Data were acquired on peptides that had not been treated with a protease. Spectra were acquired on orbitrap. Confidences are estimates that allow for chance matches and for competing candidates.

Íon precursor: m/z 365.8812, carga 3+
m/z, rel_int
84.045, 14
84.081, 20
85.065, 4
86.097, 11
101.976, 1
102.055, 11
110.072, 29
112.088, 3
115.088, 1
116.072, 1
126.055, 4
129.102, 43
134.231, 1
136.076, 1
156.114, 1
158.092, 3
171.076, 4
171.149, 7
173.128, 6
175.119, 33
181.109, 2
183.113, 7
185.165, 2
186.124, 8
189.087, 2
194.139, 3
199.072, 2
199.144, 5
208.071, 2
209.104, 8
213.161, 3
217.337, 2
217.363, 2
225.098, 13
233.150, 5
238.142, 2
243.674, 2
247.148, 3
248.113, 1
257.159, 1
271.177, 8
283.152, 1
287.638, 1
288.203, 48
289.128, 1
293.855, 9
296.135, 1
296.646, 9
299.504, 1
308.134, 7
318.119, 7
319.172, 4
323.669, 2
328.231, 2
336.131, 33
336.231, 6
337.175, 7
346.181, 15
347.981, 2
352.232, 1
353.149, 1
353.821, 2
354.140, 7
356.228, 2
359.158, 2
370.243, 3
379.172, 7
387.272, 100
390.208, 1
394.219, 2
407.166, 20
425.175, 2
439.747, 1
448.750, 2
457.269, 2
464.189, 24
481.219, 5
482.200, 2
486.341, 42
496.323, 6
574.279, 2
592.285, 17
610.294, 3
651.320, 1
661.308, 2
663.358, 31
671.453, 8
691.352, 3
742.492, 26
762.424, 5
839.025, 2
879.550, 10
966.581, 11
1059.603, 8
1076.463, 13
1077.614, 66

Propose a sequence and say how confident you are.
* ESHAGKVVLR (99%)

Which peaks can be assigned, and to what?
E-H2O immonium (84.045), K-NH3 immonium (84.081), L/I immonium (86.097), a1 (102.055), H immonium (110.072), R-NH3 immonium (112.088), y1-NH3 (158.092), internal-VV-CO (171.149), y1 (175.119), internal-HA-CO (181.109), internal-VL-CO (185.165), internal-GK (186.124), a2 (189.087), y3^2 (194.139), b2-H2O (199.072), internal-VV (199.144), internal-HA (209.104), internal-VL (213.161), internal-SH (225.098), y4^2 (243.674), internal-AGK (257.159), y2-NH3 (271.177), y2 (288.203), y8^3 (293.855), internal-SHA (296.135), b6-H2O^2 (296.646), b3-H2O (336.131), y6^2 (336.231), b7-H2O^2 (346.181), b3 (354.140), internal-AGKV (356.228), y3-NH3 (370.243), y3 (387.272), internal-HAGK (394.219), b4-H2O (407.166), b4 (425.175), b5-H2O (464.189), b5 (482.200), y4 (486.341), b6-H2O (592.285), b6 (610.294), y6 (671.453), b7-H2O (691.352), y7 (742.492), y8 (879.550), y9 (966.581)